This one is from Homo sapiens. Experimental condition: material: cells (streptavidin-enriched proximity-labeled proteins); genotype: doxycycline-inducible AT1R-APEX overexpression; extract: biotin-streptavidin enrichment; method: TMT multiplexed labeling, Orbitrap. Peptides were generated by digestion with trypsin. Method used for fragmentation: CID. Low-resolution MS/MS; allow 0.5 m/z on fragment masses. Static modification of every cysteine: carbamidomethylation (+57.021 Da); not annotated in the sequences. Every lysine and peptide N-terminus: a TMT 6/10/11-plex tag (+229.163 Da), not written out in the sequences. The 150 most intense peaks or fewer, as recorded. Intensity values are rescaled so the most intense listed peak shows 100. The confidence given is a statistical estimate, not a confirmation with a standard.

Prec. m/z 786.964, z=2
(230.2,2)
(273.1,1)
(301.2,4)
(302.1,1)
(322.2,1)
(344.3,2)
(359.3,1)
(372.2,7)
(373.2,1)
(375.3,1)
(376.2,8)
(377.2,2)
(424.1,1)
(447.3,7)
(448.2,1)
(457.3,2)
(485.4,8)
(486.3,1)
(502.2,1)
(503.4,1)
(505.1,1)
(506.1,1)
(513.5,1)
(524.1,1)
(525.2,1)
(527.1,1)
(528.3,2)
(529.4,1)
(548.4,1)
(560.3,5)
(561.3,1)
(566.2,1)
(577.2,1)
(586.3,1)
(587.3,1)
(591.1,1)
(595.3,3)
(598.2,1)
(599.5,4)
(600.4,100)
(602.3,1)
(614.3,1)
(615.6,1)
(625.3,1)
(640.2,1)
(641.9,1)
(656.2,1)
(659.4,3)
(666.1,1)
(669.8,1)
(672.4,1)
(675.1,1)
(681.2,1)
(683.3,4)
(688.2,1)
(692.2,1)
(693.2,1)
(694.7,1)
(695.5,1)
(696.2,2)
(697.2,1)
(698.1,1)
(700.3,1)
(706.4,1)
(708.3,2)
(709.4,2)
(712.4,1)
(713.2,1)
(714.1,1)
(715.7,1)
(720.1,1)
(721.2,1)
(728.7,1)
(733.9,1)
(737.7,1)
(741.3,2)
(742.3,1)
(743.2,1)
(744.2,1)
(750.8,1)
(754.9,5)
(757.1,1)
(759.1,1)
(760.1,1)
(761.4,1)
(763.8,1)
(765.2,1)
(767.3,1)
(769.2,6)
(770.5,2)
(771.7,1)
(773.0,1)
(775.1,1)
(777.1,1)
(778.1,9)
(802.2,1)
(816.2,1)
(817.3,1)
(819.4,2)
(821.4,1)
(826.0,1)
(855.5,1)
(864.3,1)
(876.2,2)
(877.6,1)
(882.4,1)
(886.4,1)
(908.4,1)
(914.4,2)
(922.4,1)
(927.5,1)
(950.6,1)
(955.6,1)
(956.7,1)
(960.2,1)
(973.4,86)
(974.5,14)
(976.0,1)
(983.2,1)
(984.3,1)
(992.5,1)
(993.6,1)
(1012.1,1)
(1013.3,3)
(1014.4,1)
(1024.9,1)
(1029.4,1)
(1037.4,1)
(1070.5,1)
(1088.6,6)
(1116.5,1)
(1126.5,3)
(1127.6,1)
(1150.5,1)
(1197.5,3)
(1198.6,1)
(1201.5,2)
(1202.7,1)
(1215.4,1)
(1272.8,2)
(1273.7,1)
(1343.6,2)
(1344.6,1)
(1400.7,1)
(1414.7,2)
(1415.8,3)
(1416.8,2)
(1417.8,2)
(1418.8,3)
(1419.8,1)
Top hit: AALDPGCVLAK (prob. 0.99)
Modifications: only the fixed ones
Bonds covered: 8 of 10
Protein match: Acetyl-CoA carboxylase 1 (ACACA, Q13085)
Residues: 807-817
Taxon: Homo sapiens
Neutral mass: 1571.913 Da
Cleavage: one end was not made by the enzyme
Order not fixed by the main ion series: P5-C7
Assigned peaks: 376.2 [y1 +K], 447.3 [y2 +A], 560.3 [y3 +L], 659.4 [y4 +V], 973.4 [y7 +PGC], 1088.6 [y8 +D], 1272.8 [y10 +AL], 301.2 [b1 +A], 372.2 [b2 +A], 485.4 [b3 +L], 600.4 [b4 +D], 914.4 [b7 +PGC], 1126.5 [b9 +VL], 1197.5 [b10 +A], 778.1 [precursor-H2O++], 373.2 [b2 iso1], 377.2 [y1 iso1], 448.2 [y2 iso1], 486.3 [b3 iso1], 561.3 [y3 iso1], 974.5 [y7 iso1], 1127.6 [b9 iso1], 1198.6 [b10 iso1], 1273.7 [y10 iso1]